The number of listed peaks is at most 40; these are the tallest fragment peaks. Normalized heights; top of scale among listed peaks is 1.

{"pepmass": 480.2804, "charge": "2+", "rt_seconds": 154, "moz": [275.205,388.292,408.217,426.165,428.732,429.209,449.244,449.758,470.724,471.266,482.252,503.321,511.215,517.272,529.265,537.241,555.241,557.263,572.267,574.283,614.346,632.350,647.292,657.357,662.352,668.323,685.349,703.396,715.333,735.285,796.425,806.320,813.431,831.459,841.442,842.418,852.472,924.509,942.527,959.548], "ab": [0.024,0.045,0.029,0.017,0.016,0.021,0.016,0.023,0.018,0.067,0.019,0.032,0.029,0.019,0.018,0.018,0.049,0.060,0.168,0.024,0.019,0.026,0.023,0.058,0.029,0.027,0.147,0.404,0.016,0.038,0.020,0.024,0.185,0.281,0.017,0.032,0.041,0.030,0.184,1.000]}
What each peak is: 275.21: y2; 388.29: y3; 471.27: parent-H2O++; 503.32: y4; 555.24: b5-NH3; 572.27: b5; 614.35: y5-H2O; 632.35: y5; 657.36: a6; 668.32: b6-NH3; 685.35: b6; 703.40: y6; 796.43: b7-NH3; 813.43: b7; 831.46: y7; 959.55: parent
Sequence: KQAEDIKK
Est. probability: 0.99
Modified residues: none; Chemical formula: C41H74N12O14; Calculated mass: 958.5447 Da; Cleavages seen: 7 of 7; Neutral mass: 958.546 Da; Order taken from the database: none

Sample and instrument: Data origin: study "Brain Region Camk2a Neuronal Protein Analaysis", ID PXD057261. The sample derives from Mus musculus. The sample: extract: BONCAT-labelled protein enrichment (DBCO beads). The proteins were cleaved with trypsin. Instrument for these spectra: timsTOF Pro.